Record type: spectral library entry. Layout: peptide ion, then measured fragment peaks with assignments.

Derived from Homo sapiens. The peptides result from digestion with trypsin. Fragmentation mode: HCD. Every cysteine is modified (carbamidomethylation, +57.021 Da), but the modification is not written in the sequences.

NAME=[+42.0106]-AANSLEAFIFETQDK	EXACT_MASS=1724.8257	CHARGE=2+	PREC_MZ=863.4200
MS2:
* 101.071/14 "immonium Q"
* 102.055/7 "immonium E"
* 110.071/14
* 111.092/6
* 117.725/5
* 120.081/100 "immonium F"
* 129.102/32 "y1-H2O"
* 130.086/13 "y1-NH3"
* 131.118/6
* 136.076/44
* 139.086/9
* 143.119/8
* 147.113/11 "y1"
* 155.082/8
* 157.097/24 "a2"
* 159.092/9
* 167.082/46 "b2-H2O"
* 171.113/9
* 173.130/8 "int(SL-CO)"
* 175.119/38
* 178.055/8
* 183.114/8 "int(SL-H2O)"
* 183.149/8
* 185.092/36 "b2"
* 197.129/11
* 199.107/7
* 200.139/10
* 201.123/30 "int(SL)"
* 202.084/9 "int(NS)"
* 212.104/13
* 213.087/10
* 217.133/7
* 219.114/10 "int(AF)"
* 226.082/8
* 226.119/12
* 227.103/9
* 228.135/11
* 238.120/10
* 242.150/12
* 243.133/9 "int(LE)"
* 244.094/6 "int(QD)"
* 245.130/9
* 246.157/9
* 261.160/10 "int(FI)"
* 262.117/8
* 262.142/12 "y2"
* 280.331/6
* 283.140/15
* 299.135/32 "b3"
* 300.987/6
* 311.140/8
* 314.171/10 "int(LEA)"
* 340.160/9
* 341.147/11
* 345.143/6 "int(TQD)"
* 361.952/7
* 368.156/54 "b4-H2O"
* 386.169/26 "b4"
* 390.200/9 "y3"
* 435.274/10
* 439.226/8
* 454.235/10
* 473.238/7 "y4-H2O"
* 481.240/15 "b5-H2O"
* 491.245/30 "y4"
* 506.215/8
* 506.660/7
* 509.760/8
* 602.280/13 "y5-H2O"
* 620.287/9 "y5"
* 628.291/10 "b6"
* 699.329/10 "b7"
* 720.346/8
* 767.358/34 "y6"
* 774.436/9
* 826.430/8
* 880.439/27 "y7"
* 911.480/12
* 1027.510/10 "y8"
* 1040.530/28
* 1041.505/9
* 1053.526/8
* 1227.592/12 "y10"
Confidence: 99%